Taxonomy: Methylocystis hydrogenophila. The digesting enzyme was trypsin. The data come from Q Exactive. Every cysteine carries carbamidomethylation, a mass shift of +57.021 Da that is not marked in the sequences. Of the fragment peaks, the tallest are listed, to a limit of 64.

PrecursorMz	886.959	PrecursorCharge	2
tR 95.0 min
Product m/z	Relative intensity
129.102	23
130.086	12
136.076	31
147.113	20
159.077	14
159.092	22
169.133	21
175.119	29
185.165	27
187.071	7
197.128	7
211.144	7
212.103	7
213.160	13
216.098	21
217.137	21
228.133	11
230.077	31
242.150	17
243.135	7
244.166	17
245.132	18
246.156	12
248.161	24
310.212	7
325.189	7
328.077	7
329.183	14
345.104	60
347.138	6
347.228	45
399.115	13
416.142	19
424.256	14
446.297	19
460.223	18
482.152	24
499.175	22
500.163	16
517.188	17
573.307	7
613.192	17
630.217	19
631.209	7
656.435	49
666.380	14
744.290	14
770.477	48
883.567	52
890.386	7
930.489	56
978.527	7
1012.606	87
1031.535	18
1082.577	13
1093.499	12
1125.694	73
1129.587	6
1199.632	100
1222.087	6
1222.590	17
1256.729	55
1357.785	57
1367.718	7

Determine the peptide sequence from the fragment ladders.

Precursor m/z = 886.959, charge = 2+, neutral mass = 1771.903 Da.

y series (read from the C-terminus; start 19.018, water plus a proton):
y1 147.113: +128.095 = K
y2 248.161: +101.048 = T
y3 347.228: +99.067 = V
y4 446.297: +99.069 = V
y6 656.435: +210.138 = possibly L/I + P (order not shown)
y7 770.477: +114.042 = N
y8 883.567: +113.090 = L/I
y9 1012.606: +129.039 = E
y10 1125.694: +113.088 = L/I
y11 1256.729: +131.035 = M
y12 1357.785: +101.056 = T
Gap between the last y ion and the whole peptide (MH+): 415.13 = a gap, left open

Reading the b ions from the N-terminus, with a proton (1.007) as the start:
b2 230.077: +229.070 = possibly D + N (order not shown)
b3 345.104: +115.027 = D
b4 416.142: +71.038 = A
b5 517.188: +101.046 = T

So far the sequence reads (229.070 Da)DATMLELN(210.138 Da)VVTK, with masses in place of the unread parts. L stands for leucine or isoleucine, which have the same mass.

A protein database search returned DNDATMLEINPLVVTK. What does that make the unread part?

DN weighs 229.070, for the gap of 229.070.
PL weighs 210.137, for the gap of 210.138.
Total: 1771.903 Da calculated, 1771.903 Da from the precursor.

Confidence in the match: firm, 98%
Fragment annotation: y1-H2O (129.102), y1-NH3 (130.086), y1 (147.113), DA-CO internal (159.077), LV-CO internal (185.165), DA internal (187.071), PL internal (211.144), NP internal (212.103), LV internal (213.160), ML-CO internal (217.137), IN internal (228.133), b2 (230.077), LE internal (243.135), ML internal (245.132), y2 (248.161), PLV internal (310.212), INP internal (325.189), b3-NH3 (328.077), b3 (345.104), y3 (347.228), b4-NH3 (399.115), b4 (416.142), NPLV internal (424.256), y4 (446.297), b5-H2O (499.175), b5-NH3 (500.163), b5 (517.188), b6-H2O (630.217), b6-NH3 (631.209), y6 (656.435), b7-NH3 (744.290), y7 (770.477), y8 (883.567), y9 (1012.606), y10 (1125.694), y11 (1256.729), y12 (1357.785)